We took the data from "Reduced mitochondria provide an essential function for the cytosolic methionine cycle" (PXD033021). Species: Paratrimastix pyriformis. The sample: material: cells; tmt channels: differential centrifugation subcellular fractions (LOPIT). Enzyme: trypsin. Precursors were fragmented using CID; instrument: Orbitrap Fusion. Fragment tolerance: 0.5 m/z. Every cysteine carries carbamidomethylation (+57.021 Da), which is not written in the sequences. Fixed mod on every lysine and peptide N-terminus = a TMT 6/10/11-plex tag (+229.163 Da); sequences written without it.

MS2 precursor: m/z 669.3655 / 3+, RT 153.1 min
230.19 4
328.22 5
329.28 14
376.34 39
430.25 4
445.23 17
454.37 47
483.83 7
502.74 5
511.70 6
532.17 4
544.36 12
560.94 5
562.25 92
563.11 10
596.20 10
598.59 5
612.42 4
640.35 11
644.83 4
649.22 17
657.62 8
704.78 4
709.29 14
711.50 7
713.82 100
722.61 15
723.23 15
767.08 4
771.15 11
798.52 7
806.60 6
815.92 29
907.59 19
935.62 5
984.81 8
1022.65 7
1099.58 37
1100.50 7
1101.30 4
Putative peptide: VPGLDSWDPTFWK - very high
Modified residues: only the fixed ones; Elemental formula: C91[13C]8H142N18[15N]2O24; Mass error: +1.6 ppm; Intensity explained: 79%; Backbone bonds with an ion: 8 of 12; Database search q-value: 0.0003; Source protein: Phthiocerol synthesis polyketide synthase type I PpsE (PAPYR_3712, A0ABQ8ULC0); Residues: 574-586; Taxon: Paratrimastix pyriformis; Observed mass: 2005.075 Da; Residues whose order the peaks leave open: P2-D5, P9-T10
Ions assigned:
b1 329.28
y1 376.34
y5 2+ 454.37
b7-H2O 2+ 483.83
y6 2+ 511.70
y2-H2O 544.36
y2 562.25
y2 isotope 563.11
b10-H2O 2+ 640.35
b10 2+ 649.22
y3 709.29
b5 711.50
b11-H2O 2+ 713.82
b11 2+ 723.23
b6 798.52
b12 2+ 815.92
y5 907.59
y6 1022.65
b8 1099.58
b8 isotope 1100.50